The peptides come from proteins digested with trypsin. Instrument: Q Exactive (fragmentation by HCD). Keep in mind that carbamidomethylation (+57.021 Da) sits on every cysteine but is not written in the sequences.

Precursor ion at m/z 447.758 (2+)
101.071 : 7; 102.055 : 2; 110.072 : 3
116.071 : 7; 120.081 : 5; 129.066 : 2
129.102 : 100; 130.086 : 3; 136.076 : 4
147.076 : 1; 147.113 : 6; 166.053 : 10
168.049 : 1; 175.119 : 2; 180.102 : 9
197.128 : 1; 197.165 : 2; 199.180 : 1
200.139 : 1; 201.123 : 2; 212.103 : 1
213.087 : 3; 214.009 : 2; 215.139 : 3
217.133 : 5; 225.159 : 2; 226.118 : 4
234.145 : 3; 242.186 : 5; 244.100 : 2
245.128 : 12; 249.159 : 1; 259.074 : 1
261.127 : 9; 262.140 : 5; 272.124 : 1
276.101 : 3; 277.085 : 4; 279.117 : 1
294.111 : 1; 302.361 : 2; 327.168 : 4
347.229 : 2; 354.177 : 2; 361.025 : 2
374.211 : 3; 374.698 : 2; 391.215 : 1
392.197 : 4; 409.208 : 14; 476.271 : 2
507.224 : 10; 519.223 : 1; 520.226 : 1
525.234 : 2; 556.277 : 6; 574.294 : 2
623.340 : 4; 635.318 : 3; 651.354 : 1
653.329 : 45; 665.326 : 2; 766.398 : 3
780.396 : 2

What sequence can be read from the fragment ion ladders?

The precursor at m/z 447.758, charge 2+, has a neutral mass of 893.501 Da.

y fragments, read from the C-terminus, starting with one water and one proton (19.018):
y1 147.113: +128.095 = K
y2 262.140: +115.027 = D
y3 409.208: +147.068 = F
y4 556.277: +147.069 = F
y5 653.329: +97.052 = P
MH+ minus the last y ion: 241.18 = a mass that would fit K + L/I

Putting the steps together: [gap 241.18]PFFDK. This is not a full sequence.

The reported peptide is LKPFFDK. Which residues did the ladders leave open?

LK accounts for the 241.18 gap (calc. 241.179).
The whole peptide comes to 893.501 Da, against 893.501 measured.

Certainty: near certain, 99%
Fragment annotation:
y1-H2O: 129.102
y5: 653.329
y3: 409.208
int PFFD: 507.224
y4: 556.277
y1: 147.113
b2: 242.186
y2: 262.140
imm. F: 120.081
int PFF: 392.197
y5++: 327.168
y1-NH3: 130.086
y5-H2O: 635.318
b2-NH3: 225.159
y6++: 391.215